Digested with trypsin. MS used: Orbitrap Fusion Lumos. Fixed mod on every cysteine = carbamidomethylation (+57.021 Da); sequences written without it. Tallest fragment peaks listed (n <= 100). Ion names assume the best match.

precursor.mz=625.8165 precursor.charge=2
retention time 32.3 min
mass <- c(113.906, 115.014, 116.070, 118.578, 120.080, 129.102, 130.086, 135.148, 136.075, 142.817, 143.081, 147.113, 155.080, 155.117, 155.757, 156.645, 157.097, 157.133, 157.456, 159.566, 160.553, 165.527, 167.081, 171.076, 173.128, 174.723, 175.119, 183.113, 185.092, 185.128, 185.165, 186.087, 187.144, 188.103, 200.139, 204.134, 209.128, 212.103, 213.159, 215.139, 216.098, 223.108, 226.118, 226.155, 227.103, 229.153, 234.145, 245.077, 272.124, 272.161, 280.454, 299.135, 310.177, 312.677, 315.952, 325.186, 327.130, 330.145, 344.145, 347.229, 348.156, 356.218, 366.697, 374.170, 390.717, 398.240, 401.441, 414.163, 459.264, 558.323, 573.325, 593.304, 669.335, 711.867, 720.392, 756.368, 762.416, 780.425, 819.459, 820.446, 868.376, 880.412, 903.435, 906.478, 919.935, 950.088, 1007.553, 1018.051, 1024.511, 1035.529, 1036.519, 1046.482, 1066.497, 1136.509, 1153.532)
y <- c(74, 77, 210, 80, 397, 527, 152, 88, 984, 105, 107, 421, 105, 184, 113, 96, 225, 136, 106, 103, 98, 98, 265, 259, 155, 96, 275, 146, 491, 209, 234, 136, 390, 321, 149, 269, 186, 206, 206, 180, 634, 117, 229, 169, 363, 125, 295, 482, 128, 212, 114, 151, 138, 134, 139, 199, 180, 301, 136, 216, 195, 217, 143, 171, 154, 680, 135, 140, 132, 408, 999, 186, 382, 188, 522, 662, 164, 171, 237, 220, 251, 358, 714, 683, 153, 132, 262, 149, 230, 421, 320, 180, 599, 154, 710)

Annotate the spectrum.
y1 = 147.113; y2 = 234.145; y3 = 347.229; y5 = 573.325; y6 = 720.392; y7 = 819.459; y9 = 1035.529; b2 = 216.098; y1-H2O = 129.102; y1-NH3 = 130.086; b3-H2O = 327.130; b4-H2O = 414.163; a2 = 188.103; int(FPE) = 374.170; imm. F = 120.080

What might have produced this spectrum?
NTESVFPEISK
Assignment confidence: 99%
Also possible: none in contention